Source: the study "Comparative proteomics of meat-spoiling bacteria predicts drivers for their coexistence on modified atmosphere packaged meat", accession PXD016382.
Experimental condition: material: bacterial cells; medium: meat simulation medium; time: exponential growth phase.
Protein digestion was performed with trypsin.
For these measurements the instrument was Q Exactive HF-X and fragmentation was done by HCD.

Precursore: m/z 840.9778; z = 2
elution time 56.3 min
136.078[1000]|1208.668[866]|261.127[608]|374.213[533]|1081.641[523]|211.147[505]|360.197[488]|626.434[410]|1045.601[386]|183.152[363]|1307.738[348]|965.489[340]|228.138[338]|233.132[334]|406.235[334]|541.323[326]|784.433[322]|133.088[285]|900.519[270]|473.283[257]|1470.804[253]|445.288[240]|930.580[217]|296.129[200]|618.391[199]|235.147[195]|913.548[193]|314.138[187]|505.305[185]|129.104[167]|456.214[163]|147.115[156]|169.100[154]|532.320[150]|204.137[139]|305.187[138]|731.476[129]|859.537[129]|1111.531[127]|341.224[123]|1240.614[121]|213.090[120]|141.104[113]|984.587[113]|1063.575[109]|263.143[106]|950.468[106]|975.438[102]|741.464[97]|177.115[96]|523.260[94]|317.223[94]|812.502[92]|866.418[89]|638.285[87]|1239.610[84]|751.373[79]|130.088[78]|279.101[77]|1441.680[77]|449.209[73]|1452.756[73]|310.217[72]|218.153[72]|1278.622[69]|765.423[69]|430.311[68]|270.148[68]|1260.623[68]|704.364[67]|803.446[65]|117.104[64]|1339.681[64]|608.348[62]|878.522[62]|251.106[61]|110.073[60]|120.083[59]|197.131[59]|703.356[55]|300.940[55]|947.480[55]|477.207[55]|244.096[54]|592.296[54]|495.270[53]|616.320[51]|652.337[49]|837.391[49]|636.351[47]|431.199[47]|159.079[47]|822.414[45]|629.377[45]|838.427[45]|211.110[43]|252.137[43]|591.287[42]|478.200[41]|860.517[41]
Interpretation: LPYVYDAQILVTSAK
Posterior probability: 0.99
Runners-up: none found
Calculated mass: 1679.9134 Da
Precursor mass error: +16.4 ppm
Intensity explained: 57%
Backbone bonds with an ion: 14 of 14
Observed mass: 1679.941 Da
Stretches of unproven order: none
Marked peaks:
y1-18	129.104
y1-17	130.088
imm Y	136.078
y1	147.115
int SA	159.079
a2	183.152
b2	211.147
y2	218.153
int PY-28	233.132
int YV-28	235.147
int YD-28	251.106
int PY	261.127
int YV	263.143
int YD	279.101
y3	305.187
int PYV	360.197
b3	374.213
y4	406.235
a4	445.288
int VYDA	449.209
b4	473.283
int YDAQ	478.200
y5	505.305
int PYVY	523.260
y6	618.391
b5	636.351
y7	731.476
b6	751.373
y14(2+)	784.433
b7	822.414
y8	859.537
y9-17	913.548
y9	930.580
b8	950.468
y10	1045.601
y11	1208.668
y12	1307.738
y13	1470.804